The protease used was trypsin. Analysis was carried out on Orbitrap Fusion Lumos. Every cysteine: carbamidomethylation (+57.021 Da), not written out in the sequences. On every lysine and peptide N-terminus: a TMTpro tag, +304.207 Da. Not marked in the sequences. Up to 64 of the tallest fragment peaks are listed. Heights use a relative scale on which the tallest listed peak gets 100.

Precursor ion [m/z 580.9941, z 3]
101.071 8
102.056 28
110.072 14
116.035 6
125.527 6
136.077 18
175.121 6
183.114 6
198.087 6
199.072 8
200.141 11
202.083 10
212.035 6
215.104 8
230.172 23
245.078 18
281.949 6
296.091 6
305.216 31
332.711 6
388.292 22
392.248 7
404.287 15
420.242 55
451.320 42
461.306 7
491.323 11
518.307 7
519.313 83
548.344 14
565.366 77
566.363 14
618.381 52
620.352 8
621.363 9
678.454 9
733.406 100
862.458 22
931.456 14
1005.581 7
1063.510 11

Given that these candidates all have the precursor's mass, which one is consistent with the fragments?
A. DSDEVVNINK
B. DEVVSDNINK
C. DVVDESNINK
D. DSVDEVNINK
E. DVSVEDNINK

Chosen: C (DVVDESNINK). b and y ions matched: 5 for A, 5 for B, 9 for C, 5 for D and 6 for E.

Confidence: very strong
Fragment ions: immonium E at 102.056, internal SN at 202.083, internal VD at 215.104, internal DE at 245.078, cleaved tag at 305.216, a1 at 392.248, b1 at 420.242, y1 at 451.320, a2 at 491.323, b2 at 519.313, y2-NH3 at 548.344, y2 at 565.366, b3 at 618.381, y3 at 678.454, b4 at 733.406, b5 at 862.458, b6-H2O at 931.456, b7 at 1063.510